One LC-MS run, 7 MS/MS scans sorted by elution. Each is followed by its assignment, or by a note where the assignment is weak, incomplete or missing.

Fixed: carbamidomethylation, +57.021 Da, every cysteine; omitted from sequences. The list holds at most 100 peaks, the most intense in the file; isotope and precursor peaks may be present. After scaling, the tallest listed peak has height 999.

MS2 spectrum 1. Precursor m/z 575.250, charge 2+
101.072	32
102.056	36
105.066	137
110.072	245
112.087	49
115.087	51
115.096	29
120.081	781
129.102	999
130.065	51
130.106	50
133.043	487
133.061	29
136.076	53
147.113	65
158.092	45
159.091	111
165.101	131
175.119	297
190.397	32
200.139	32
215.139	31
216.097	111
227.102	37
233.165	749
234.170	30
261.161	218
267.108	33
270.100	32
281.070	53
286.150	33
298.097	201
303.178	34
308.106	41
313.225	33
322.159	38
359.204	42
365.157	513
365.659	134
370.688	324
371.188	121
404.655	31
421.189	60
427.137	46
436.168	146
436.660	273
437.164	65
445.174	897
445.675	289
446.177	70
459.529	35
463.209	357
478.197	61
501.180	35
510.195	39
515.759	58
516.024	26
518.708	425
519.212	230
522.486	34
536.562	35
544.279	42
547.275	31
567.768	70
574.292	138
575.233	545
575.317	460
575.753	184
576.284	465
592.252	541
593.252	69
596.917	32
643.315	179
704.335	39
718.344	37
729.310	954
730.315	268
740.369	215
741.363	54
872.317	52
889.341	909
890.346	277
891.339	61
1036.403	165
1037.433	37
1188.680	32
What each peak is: 175.119 (y1); 303.178 (y2); 463.209 (y3); 592.252 (y4); 729.310 (y5); 365.157 (y5++); 889.341 (y6); 445.174 (y6++); 1036.403 (y7); 518.708 (y7++); 261.161 (b2); 421.189 (b3); 158.092 (y1-NH3); 286.150 (y2-NH3); 872.317 (y6-NH3); 436.168 (y6-H2O++); 436.660 (y6-NH3++); 510.195 (y7-NH3++); 233.165 (a2); 267.108 (int HE); 270.100 (int CH-CO); 298.097 (int CH); 308.106 (int FC); 427.137 (int CHE); 101.072 (Imm-Q); 102.056 (Imm-E); 110.072 (Imm-H); 112.087 (Imm-R-NH3); 120.081 (Imm-F); 133.043 (Imm-C(cam)); 234.170 (a2 13C); 365.659 (y5++ 13C); 437.164 (y6-NH3++ 13C); 445.675 (y6++ 13C); 446.177 (y6++ 13C2); 519.212 (y7++ 13C); 593.252 (y4 13C); 730.315 (y5 13C); 890.346 (y6 13C)
Rank 1: LFCHECQR
Match confidence: almost certain, 99%
Calculated monoisotopic mass: 1148.4855 Da

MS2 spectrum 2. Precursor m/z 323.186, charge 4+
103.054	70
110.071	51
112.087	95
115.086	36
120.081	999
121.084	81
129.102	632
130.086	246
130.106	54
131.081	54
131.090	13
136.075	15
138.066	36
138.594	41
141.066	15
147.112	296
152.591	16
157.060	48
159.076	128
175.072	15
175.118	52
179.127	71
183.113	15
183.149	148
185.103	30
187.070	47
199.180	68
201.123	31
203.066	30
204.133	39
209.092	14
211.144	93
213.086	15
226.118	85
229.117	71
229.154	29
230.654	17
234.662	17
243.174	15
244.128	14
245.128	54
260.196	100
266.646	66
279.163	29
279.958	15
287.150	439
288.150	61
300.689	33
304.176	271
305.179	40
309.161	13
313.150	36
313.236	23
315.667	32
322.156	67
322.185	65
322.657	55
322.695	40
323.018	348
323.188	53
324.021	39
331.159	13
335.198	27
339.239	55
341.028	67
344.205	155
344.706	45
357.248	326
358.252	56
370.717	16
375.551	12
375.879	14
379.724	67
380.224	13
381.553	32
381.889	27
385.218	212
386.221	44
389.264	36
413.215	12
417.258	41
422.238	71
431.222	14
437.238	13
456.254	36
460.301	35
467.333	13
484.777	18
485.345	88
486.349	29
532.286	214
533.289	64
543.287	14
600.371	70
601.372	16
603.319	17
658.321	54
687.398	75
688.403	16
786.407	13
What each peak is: 147.112 (y1); 260.196 (y2); 357.248 (y3); 179.127 (y3++); 485.345 (y4); 243.174 (y4++); 600.371 (y5); 300.689 (y5++); 687.398 (y6); 344.205 (y6++); 379.724 (y7++); 437.238 (y8++); 381.553 (y10+++); 304.176 (b2); 152.591 (b2++); 417.258 (b3); 532.286 (b4); 266.646 (b4++); 603.319 (b5); 129.102 (y1-H2O); 130.086 (y1-NH3); 339.239 (y3-H2O); 467.333 (y4-H2O); 234.662 (y4-NH3++); 335.198 (y6-H2O++); 370.717 (y7-H2O++); 484.777 (y9-H2O++); 287.150 (b2-NH3); 389.264 (a3); 131.081 (int AS-CO); 141.066 (int AS-H2O); 159.076 (int AS); 175.072 (int SD-CO); 183.149 (int PL-CO); 187.070 (int DA); 201.123 (int LD-CO); 203.066 (int SD); 211.144 (int PL); 229.117 (int LD); 244.128 (int DK); 313.150 (int SDK-H2O); 331.159 (int SDK); 385.218 (int RLD); 456.254 (int RLDA); 112.087 (Imm-R-NH3); 120.081 (Imm-F); 121.084 (Imm-F 13C); 130.106 (y1-H2O 13C); 131.090 (y1-NH3 13C); 288.150 (b2-NH3 13C); 305.179 (b2 13C); 344.706 (y6++ 13C); 358.252 (y3 13C); 380.224 (y7++ 13C); 381.889 (y10+++ 13C); 386.221 (int RLD 13C); 486.349 (y4 13C); 533.289 (b4 13C); 601.372 (y5 13C); 688.403 (y6 13C)
Rank 1: FRLDASDKPLK
Match confidence: almost certain, 99%
Calculated monoisotopic mass: 1288.7139 Da

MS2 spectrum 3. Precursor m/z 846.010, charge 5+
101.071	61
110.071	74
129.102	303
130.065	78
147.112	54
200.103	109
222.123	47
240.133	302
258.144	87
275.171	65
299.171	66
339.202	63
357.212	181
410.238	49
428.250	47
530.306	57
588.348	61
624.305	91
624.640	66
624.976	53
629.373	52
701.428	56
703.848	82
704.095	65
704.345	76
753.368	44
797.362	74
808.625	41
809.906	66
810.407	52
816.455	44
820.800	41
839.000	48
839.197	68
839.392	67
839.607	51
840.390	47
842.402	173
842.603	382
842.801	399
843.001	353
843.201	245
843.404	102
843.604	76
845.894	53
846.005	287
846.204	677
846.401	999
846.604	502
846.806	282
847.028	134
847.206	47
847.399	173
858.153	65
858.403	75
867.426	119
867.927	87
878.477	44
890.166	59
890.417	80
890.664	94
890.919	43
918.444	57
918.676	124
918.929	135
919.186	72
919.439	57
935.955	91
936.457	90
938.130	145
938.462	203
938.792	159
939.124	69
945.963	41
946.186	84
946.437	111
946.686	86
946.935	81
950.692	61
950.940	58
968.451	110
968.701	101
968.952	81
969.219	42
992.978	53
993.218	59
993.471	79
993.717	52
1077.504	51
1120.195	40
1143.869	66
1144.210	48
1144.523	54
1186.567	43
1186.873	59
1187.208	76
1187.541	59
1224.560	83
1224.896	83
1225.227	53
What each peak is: 147.112 (y1); 275.171 (y3); 588.348 (y6); 701.428 (y7); 816.455 (y8); 753.368 (y14++); 809.906 (y15++); 867.426 (y16++); 935.955 (y17++); 624.305 (y17+++); 938.130 (y25+++); 258.144 (b2); 357.212 (b3); 428.250 (b4); 129.102 (y1-H2O); 240.133 (b2-H2O); 339.202 (b3-H2O); 410.238 (b4-H2O); 842.402 (precursor-H2O^5); 842.603 (precursor-NH3^5); 846.005 (precursor^5); 299.171 (int VAQ); 101.071 (Imm-Q); 110.071 (Imm-H); 624.640 (y17+++ 13C); 624.976 (y17+++ 13C2); 810.407 (y15++ 13C); 842.801 (precursor-NH3^5 13C); 843.001 (precursor-NH3^5 13C2); 843.201 (precursor-NH3^5 13C3); 846.204 (precursor^5 13C); 846.401 (precursor^5 13C2); 846.604 (precursor^5 13C3); 867.927 (y16++ 13C); 936.457 (y17++ 13C); 938.462 (y25+++ 13C); 938.792 (y25+++ 13C2); 939.124 (y25+++ 13C3)
Rank 1: EKVAQLEAQCQEPCKDTVQIHDITGKDCQDIANKGAK
Match confidence: almost certain, 99%
Calculated monoisotopic mass: 4225.0202 Da

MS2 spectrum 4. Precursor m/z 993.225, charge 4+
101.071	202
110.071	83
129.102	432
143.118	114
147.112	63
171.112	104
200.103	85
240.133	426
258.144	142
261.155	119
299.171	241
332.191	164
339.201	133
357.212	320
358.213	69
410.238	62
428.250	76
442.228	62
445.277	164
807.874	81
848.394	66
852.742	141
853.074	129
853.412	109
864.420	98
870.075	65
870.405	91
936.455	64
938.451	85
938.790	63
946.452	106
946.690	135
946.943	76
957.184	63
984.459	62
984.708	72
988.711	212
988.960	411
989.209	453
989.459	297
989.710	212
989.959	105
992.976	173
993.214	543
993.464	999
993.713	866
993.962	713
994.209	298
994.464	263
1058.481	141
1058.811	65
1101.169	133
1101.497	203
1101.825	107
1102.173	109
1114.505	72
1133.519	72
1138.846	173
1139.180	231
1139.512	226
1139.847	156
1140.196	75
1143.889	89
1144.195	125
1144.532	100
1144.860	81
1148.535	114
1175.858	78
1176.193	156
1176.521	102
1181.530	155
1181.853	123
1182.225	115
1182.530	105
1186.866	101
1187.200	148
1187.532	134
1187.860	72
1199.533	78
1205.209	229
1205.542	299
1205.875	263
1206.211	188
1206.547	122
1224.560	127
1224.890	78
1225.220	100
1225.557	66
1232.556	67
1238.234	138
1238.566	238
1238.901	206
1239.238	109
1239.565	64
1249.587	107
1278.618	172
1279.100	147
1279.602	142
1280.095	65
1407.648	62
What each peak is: 147.112 (y1); 261.155 (y2); 332.191 (y3); 445.277 (y4); 848.394 (y7); 1148.535 (y10); 1249.587 (y11); 807.874 (y14++); 864.420 (y15++); 1278.618 (y22++); 852.742 (y22+++); 938.451 (y24+++); 1101.169 (y28+++); 1138.846 (y29+++); 1181.530 (y30+++); 1205.209 (y31+++); 1238.234 (y32+++); 258.144 (b2); 357.212 (b3); 428.250 (b4); 870.075 (b22+++); 129.102 (y1-H2O); 1232.556 (y11-NH3); 240.133 (b2-H2O); 339.201 (b3-H2O); 410.238 (b4-H2O); 988.711 (precursor-H2O++++); 988.960 (precursor-NH3++++); 993.214 (precursor++++); 143.118 (int VA-CO); 171.112 (int VA); 200.103 (int AQ); 299.171 (int VAQ); 442.228 (int AQLE); 101.071 (Imm-Q); 110.071 (Imm-H); 358.213 (b3 13C); 853.074 (y22+++ 13C); 853.412 (y22+++ 13C2); 870.405 (b22+++ 13C); 938.790 (y24+++ 13C); 989.209 (precursor-NH3++++ 13C); 989.459 (precursor-NH3++++ 13C2); 989.710 (precursor-NH3++++ 13C3); 993.464 (precursor++++ 13C); 993.713 (precursor++++ 13C2); 993.962 (precursor++++ 13C3); 1101.497 (y28+++ 13C); 1101.825 (y28+++ 13C2); 1139.180 (y29+++ 13C); 1139.512 (y29+++ 13C2); 1139.847 (y29+++ 13C3); 1205.542 (y31+++ 13C); 1205.875 (y31+++ 13C2); 1206.211 (y31+++ 13C3); 1238.566 (y32+++ 13C); 1238.901 (y32+++ 13C2); 1239.238 (y32+++ 13C3)
Rank 1: EKVAQLEAQCQEPCKDTVQIHDITGKDCQDIANK
Match confidence: almost certain, 99%
Calculated monoisotopic mass: 3968.8667 Da

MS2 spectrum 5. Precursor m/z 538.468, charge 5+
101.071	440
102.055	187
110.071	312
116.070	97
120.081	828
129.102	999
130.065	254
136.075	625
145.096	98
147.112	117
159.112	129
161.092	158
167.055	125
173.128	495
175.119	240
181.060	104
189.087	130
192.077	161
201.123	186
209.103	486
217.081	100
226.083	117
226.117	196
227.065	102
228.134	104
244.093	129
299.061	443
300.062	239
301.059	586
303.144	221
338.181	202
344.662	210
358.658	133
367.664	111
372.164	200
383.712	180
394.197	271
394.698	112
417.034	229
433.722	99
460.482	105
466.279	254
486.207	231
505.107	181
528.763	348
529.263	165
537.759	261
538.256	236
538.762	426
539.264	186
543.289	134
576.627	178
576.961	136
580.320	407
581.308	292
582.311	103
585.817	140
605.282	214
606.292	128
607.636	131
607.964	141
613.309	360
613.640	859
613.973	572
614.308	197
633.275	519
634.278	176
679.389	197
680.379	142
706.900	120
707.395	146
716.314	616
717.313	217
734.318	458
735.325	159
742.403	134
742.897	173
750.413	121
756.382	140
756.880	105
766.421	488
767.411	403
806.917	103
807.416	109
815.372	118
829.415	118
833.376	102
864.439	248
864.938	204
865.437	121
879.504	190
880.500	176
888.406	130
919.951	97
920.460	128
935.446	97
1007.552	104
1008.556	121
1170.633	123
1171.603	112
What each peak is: 175.119 (y1); 338.181 (y2); 466.279 (y3); 580.320 (y4); 679.389 (y5); 766.421 (y6); 383.712 (y6++); 879.504 (y7); 1007.552 (y8); 1170.633 (y9); 585.817 (y9++); 742.403 (y12++); 806.917 (y13++); 864.439 (y14++); 576.627 (y14+++); 209.103 (b2); 372.164 (b3); 486.207 (b5); 633.275 (b6); 734.318 (b7); 367.664 (b7++); 919.951 (y15-NH3++); 716.314 (b7-H2O); 358.658 (b7-H2O++); 815.372 (b8-H2O); 605.282 (a6); 173.128 (int TV-CO); 201.123 (int TV); 228.134 (int VQ); 244.093 (int QN[Deamidated]); 101.071 (Imm-Q); 102.055 (Imm-E); 110.071 (Imm-H); 120.081 (Imm-F); 136.075 (Imm-Y); 576.961 (y14+++ 13C); 634.278 (b6 13C); 717.313 (b7-H2O 13C); 735.325 (b7 13C); 807.416 (y13++ 13C); 864.938 (y14++ 13C); 865.437 (y14++ 13C2); 880.500 (y7 13C); 920.460 (y15-NH3++ 13C); 1008.556 (y8 13C)
Rank 1: AHYGGFTVQN[Deamidated]EANKYQISVNKYR
Match confidence: more likely than not, 75%
Alternatives: AHYGGFTVQNEAN[Deamidated]KYQISVNKYR, less likely, 20%

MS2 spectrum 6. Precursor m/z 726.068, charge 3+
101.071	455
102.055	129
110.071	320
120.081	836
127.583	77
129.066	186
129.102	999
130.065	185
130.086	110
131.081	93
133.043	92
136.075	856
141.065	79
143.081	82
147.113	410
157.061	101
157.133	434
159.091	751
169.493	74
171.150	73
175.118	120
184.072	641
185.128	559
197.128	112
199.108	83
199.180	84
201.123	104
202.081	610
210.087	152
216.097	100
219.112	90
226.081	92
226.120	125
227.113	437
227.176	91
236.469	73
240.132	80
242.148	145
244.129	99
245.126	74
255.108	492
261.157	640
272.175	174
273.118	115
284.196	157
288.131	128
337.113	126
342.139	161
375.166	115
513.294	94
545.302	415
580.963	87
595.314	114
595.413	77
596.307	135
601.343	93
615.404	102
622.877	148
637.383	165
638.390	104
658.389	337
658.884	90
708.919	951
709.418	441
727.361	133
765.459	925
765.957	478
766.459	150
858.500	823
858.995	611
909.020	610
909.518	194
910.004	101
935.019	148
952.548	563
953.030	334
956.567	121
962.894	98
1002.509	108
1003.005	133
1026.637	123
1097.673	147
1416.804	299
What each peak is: 147.113 (y1); 261.157 (y2); 131.081 (y2++); 545.302 (y5); 658.389 (y6); 1026.637 (y9); 1097.673 (y10); 622.877 (y11++); 708.919 (y13++); 765.459 (y14++); 858.500 (y15++); 909.020 (y16++); 952.548 (y17++); 202.081 (b3); 273.118 (b4); 129.102 (y1-H2O); 130.086 (y1-NH3); 244.129 (y2-NH3); 184.072 (b3-H2O); 255.108 (b4-H2O); 342.139 (b5-H2O); 157.133 (int AL-CO); 185.128 (int AL); 216.097 (int GSA); 219.112 (int AF); 288.131 (int TW); 375.166 (int STW); 101.071 (Imm-Q); 120.081 (Imm-F); 159.091 (Imm-W); 709.418 (y13++ 13C); 765.957 (y14++ 13C); 766.459 (y14++ 13C2); 858.995 (y15++ 13C); 909.518 (y16++ 13C)
Rank 1: GGSASTWLTAFALRVLGQVNK
Match confidence: almost certain, 99%
Calculated monoisotopic mass: 2175.1800 Da

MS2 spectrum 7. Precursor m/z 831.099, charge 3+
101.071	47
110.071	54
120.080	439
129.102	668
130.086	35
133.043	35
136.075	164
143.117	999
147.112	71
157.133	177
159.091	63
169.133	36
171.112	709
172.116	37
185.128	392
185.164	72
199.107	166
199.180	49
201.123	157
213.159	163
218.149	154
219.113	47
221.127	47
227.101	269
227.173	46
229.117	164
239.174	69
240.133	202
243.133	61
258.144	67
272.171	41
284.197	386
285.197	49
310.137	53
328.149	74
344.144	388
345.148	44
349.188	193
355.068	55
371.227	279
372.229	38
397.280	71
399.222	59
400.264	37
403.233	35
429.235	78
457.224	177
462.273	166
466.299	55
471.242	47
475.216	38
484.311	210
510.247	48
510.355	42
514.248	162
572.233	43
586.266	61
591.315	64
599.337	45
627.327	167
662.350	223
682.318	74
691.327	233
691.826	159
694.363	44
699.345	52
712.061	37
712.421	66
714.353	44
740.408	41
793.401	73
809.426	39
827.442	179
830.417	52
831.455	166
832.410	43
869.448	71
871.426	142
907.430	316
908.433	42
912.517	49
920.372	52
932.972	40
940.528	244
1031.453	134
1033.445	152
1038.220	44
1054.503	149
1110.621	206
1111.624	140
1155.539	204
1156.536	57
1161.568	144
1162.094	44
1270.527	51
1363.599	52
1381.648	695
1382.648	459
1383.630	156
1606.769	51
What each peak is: 147.112 (y1); 218.149 (y2); 349.188 (y3); 462.273 (y4); 591.315 (y5); 662.350 (y6); 793.401 (y7); 907.430 (y8); 1054.503 (y9); 1155.539 (y10); 1381.648 (y12); 691.327 (y12++); 932.972 (y16++); 171.112 (b2); 284.197 (b3); 399.222 (b4); 514.248 (b5); 627.327 (b6); 740.408 (b7); 869.448 (b8); 1110.621 (b10); 129.102 (y1-H2O); 130.086 (y1-NH3); 201.123 (y2-NH3); 682.318 (y12-H2O++); 143.117 (a2); 371.227 (a4); 599.337 (a6); 712.421 (a7); 185.164 (int VL-CO); 199.107 (int PE-CO); 199.180 (int IL-CO); 213.159 (int VL); 227.101 (int PE); 227.173 (int IL); 229.117 (int LD); 240.133 (int EK-H2O); 243.133 (int LE); 258.144 (int EK); 310.137 (int PET-H2O); 328.149 (int PET); 344.144 (int LDD); 457.224 (int LDDI); 471.242 (int DILE); 475.216 (int PETF); 484.311 (int ILEK); 120.080 (Imm-F); 172.116 (b2 13C); 285.197 (b3 13C); 345.148 (int LDD 13C); 372.229 (a4 13C); 691.826 (y12++ 13C); 908.433 (y8 13C); 1111.624 (b10 13C); 1156.536 (y10 13C); 1382.648 (y12 13C)
Rank 1: AVLDDILEKIPETFNMAEIMAK
Match confidence: almost certain, 99%
Calculated monoisotopic mass: 2490.2750 Da

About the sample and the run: The specimen is from Homo sapiens. The sample: material: ejaculated spermatozoa. Digestion enzyme: trypsin. How were the ions fragmented? By HCD.